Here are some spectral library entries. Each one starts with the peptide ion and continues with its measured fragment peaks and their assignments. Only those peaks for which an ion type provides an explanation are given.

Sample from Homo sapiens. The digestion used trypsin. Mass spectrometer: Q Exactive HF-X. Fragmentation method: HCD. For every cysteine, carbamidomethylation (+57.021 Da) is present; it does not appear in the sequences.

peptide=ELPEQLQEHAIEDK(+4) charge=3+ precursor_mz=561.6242
215.140, 100.00 a2 / 225.124, 9.84 b2-H2O / 243.135, 13.61 b2 / 248.153, 3.70 y2-H2O / 266.166, 31.42 y2 / 355.164, 30.03 int PEQ / 358.698, 3.89 y6++ / 377.199, 7.87 y3-H2O / 395.208, 8.88 y3 / 468.245, 8.03 int LPEQ /
478.737, 6.00 y8-NH3++ / 480.915, 62.16 y12+++ / 508.291, 7.86 y4 / 543.788, 8.62 y9++ / 588.291, 3.89 b10++ / 596.305, 5.04 int PEQLQ / 598.814, 13.33 y10-H2O++ / 599.311, 25.22 y10-NH3++ / 607.821, 7.78 y10++ / 608.320, 10.61 y10++ 13C /
663.332, 14.58 y11-H2O++ / 672.340, 9.33 y11++ / 672.843, 10.01 y11++ 13C / 712.360, 5.79 y12-NH3++ / 716.389, 13.61 y6 / 720.866, 26.93 y12++ / 725.346, 4.23 int PEQLQE / 827.412, 5.04 y7-H2O / 845.430, 9.44 y7 / 949.472, 5.98 b8-H2O /
956.463, 7.10 y8-NH3 / 973.495, 10.16 y8 / 1086.567, 11.76 y9 / 1175.571, 5.28 b10 / 1197.619, 4.17 y10-NH3 / 1198.620, 4.32 y10-NH3 13C / 1214.626, 5.29 y10
Estimated probability: 0.99

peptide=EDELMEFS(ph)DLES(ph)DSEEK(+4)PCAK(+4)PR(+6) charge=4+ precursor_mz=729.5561
217.082, 13.61 a2 / 227.067, 37.72 b2-H2O / 245.076, 29.64 b2 / 278.192, 21.59 y2 / 356.109, 60.60 b3-H2O / 358.162, 12.95 int DEL / 369.719, 26.42 y6++ / 374.121, 42.75 b3 / 435.780, 15.22 y7++ / 469.194, 60.25 b4-H2O /
487.204, 13.75 b4 / 500.303, 15.88 y8++ / 564.823, 9.56 y9++ / 600.231, 12.04 b5-H2O / 608.341, 48.36 y10++ / 665.854, 17.75 y11++ / 700.364, 50.15 y12-H3PO4++ / 738.433, 100.00 y6 / 749.356, 19.95 y12++ / 764.885, 93.70 y13-H3PO4++ /
821.431, 37.77 y14-H3PO4++ / 878.937, 13.94 y15-H3PO4++ / 962.432, 12.26 y16-H3PO4++ / 1035.977, 14.43 y17-H3PO4++
Estimated probability: 0.98

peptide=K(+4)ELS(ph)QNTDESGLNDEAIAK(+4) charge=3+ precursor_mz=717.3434
201.088, 9.23 int EA / 217.082, 15.43 int TD / 222.175, 30.81 y2 / 230.077, 6.21 int ND / 244.160, 7.42 b2-H2O / 245.077, 16.53 int DE / 316.113, 7.39 int DEA / 335.260, 12.13 y3 / 359.119, 10.63 int NDE / 375.254, 11.49 b3 /
385.210, 8.59 int EAIA / 394.218, 8.38 b7-H3PO4++ / 406.297, 16.44 y4 / 430.156, 17.30 int NDEA / 451.729, 16.99 b8-H3PO4++ / 516.251, 12.04 b9-H3PO4++ / 535.343, 15.44 y5 / 542.253, 5.72 b4 / 572.342, 10.01 b5-H3PO4 / 650.371, 26.27 y6 /
686.382, 13.44 b6-H3PO4 / 732.334, 7.59 y14-NH3++ / 747.388, 12.41 y7-NH3 / 759.348, 5.75 b14-H3PO4++ / 764.410, 100.00 y7 / 787.431, 9.92 b7-H3PO4 / 799.349, 5.39 b14-H2O++ / 877.498, 23.18 y8 / 902.457, 22.35 b8-H3PO4 / 934.518, 50.78 y9 /
983.417, 5.53 b8-NH3 / 1000.429, 20.59 b8 / 1004.520, 5.09 y10-NH3 / 1021.550, 41.36 y10 / 1031.495, 16.15 b9-H3PO4 / 1129.473, 8.23 b9 / 1132.570, 5.41 y11-H2O / 1150.596, 9.33 y11 / 1175.554, 20.48 b11-H3PO4 / 1255.514, 8.51 b11-H2O /
1265.613, 7.05 y12 / 1273.524, 11.76 b11
Estimated probability: 0.99